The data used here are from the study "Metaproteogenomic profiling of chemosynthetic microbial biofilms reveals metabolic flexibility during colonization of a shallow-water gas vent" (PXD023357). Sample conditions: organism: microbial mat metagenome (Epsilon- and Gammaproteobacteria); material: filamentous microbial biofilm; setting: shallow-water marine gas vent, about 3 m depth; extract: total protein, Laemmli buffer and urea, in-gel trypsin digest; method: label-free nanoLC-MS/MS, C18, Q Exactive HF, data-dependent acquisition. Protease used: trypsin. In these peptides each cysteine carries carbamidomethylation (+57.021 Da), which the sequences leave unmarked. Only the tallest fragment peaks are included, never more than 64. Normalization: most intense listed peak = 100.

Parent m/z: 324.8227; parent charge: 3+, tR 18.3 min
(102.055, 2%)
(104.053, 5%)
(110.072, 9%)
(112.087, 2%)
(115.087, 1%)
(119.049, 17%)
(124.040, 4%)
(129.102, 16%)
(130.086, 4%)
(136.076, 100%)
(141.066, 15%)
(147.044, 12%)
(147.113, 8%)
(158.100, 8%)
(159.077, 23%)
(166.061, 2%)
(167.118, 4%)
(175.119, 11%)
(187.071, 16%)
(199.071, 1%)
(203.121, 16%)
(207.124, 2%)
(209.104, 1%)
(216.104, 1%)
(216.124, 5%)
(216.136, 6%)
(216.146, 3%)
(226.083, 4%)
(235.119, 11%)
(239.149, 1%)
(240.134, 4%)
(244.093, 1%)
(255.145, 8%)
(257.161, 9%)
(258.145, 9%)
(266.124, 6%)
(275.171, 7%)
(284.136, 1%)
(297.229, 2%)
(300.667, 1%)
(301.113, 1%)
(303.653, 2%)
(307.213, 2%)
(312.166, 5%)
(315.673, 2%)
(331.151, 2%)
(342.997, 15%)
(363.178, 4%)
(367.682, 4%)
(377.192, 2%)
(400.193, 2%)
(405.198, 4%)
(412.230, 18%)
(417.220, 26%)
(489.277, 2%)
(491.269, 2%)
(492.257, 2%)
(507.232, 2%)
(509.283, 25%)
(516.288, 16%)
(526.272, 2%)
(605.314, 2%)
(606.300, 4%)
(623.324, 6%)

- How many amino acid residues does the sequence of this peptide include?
  Residue count: 8.

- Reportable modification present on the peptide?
  The answer is no.

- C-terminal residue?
  That is lysine (K).

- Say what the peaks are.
  imm E = 102.055, imm H = 110.072, y1-H2O = 129.102, y1-NH3 = 130.086, imm Y = 136.076, y1 = 147.113, internal GE-CO = 159.077, internal GE = 187.071, internal PH-CO = 207.124, internal EN-H2O = 226.083, internal PH = 235.119, internal EN = 244.093, y4²⁺ = 255.145, y2-H2O = 257.161, y2-NH3 = 258.145, internal HQ = 266.124, y2 = 275.171, internal GEN = 301.113, y5-NH3²⁺ = 303.653, y5²⁺ = 312.166, internal PHQ = 363.178, y6-H2O²⁺ = 367.682, y7²⁺ = 405.198, y3 = 412.230, y4-H2O = 491.269, y4-NH3 = 492.257, y4 = 509.283, y5-NH3 = 606.300, y5 = 623.324

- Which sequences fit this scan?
  YGENPHQK
Certainty: 99%

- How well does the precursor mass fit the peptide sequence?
  The m/z should be 324.8226 in theory, so the error is +0.2 ppm.

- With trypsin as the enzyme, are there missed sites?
  None.

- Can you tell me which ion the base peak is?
  Identity of m/z 136.076: imm Y - the immonium ion of tyrosine.